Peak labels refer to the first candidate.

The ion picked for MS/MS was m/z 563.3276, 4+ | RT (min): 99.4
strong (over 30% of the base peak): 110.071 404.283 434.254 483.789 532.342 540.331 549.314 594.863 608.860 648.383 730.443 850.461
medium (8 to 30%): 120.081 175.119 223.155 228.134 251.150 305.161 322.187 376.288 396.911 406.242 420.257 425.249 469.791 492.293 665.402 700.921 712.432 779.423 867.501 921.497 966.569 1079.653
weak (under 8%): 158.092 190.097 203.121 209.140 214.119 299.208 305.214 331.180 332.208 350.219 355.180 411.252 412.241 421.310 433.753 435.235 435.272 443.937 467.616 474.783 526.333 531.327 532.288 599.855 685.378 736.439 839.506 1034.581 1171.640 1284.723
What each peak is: 175.119: y1 +R, 322.187: y2 +F, 435.272: y3 +L, 492.293: y4 +G, 549.314: y5 +G, 648.383: y6 +V, 779.423: y7 +M, 850.461: y8 +A, 921.497: y9 +A, 1034.581: y10 +L, 1171.640: y11 +H, 1284.723: y12 +I, 404.283: b1 +[+304.2071]-V, 532.342: b2 +Q, 730.443: b4 +PT, 867.501: b5 +H, 434.254: b5 2+, 966.569: b6 +V, 483.789: b6 2+, 1079.653: b7 +I, 540.331: b7 2+, 608.860: b8 2+ +H, 406.242: b8 3+, 665.402: b9 2+ +L, 443.937: b9 3+, 700.921: b10 2+ +A, 467.616: b10 3+, 736.439: b11 2+ +A, 158.092: y1-NH3, 305.161: y2-NH3, 532.288: y5-NH3, 712.432: b4-H2O, 425.249: b5-H2O 2+, 474.783: b6-H2O 2+, 531.327: b7-H2O 2+, 599.855: b8-H2O 2+, 376.288: a1, 839.506: a5, 214.119: int VGG, 223.155: int IH-CO, 228.134: int GGL, 251.150: int IH, 350.219: int HVI, 435.235: int PTHV, 685.378: int PTHVIH, 110.071: H immonium, 120.081: F immonium, 305.214: cleaved tag
Assignment: [+304.2071]-VQPTHVIHLAAMVGGLFR
Estimated probability: 0.99
Elemental formula: C97[13C]7H169N27[15N]2O24S
Error: +1.0 ppm
Explained intensity: 89%
Species: Homo sapiens
Measured neutral mass: 2249.281 Da
Stretches of unproven order: P3-T4

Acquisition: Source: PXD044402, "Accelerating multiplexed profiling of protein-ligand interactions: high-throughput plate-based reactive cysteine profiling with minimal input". Sample organism: Homo sapiens. Sample details: strain: HEK293T; material: cell lysate; extract: DBIA-labelled cysteine peptides, streptavidin enrichment. The digestion used trypsin. Instrument: Orbitrap Eclipse; fragmentation: HCD.